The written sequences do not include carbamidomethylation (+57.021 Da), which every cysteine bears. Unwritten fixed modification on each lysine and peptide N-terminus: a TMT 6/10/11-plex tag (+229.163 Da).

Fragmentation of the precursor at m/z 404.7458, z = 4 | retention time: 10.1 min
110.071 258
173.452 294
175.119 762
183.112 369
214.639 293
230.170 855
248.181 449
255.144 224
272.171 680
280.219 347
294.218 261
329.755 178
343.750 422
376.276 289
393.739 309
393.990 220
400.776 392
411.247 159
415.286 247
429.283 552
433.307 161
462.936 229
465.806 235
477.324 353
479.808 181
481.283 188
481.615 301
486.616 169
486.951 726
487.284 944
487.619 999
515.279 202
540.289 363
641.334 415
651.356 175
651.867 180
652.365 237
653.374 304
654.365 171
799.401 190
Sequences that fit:
  KVNGTTERPR: 0.99
Mods: only the fixed ones; Precursor mass error: -1.9 ppm; Bond coverage: 8 of 9; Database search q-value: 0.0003; Neutral mass: 1614.954 Da
What each peak is:
110.071 258 ?
173.452 294 ?
175.119 762 y1
183.112 369 ?
214.639 293 y3++
230.170 855 cleaved tag
248.181 449 ?
255.144 224 y2-NH3
272.171 680 y2
280.219 347 ?
294.218 261 b1++
329.755 178 ?
343.750 422 b2++
376.276 289 ?
393.739 309 ?
393.990 220 ?
400.776 392 b3++
411.247 159 y3-NH3
415.286 247 ?
429.283 552 b4++
433.307 161 ?
462.936 229 ?
465.806 235 ?
477.324 353 ?
479.808 181 b5++
481.283 188 b9+++
481.615 301 b9+++ 13C
486.616 169 ?
486.951 726 ?
487.284 944 ?
487.619 999 ?
515.279 202 y9++
540.289 363 y4-NH3
641.334 415 y5-NH3
651.356 175 ?
651.867 180 ?
652.365 237 ?
653.374 304 ?
654.365 171 ?
799.401 190 y7-NH3

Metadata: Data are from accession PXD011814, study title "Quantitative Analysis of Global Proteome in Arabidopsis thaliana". Sample: Arabidopsis thaliana. Sample details: material: seedling. The protease here was trypsin. Acquisition details: instrument Q Exactive, fragmentation HCD.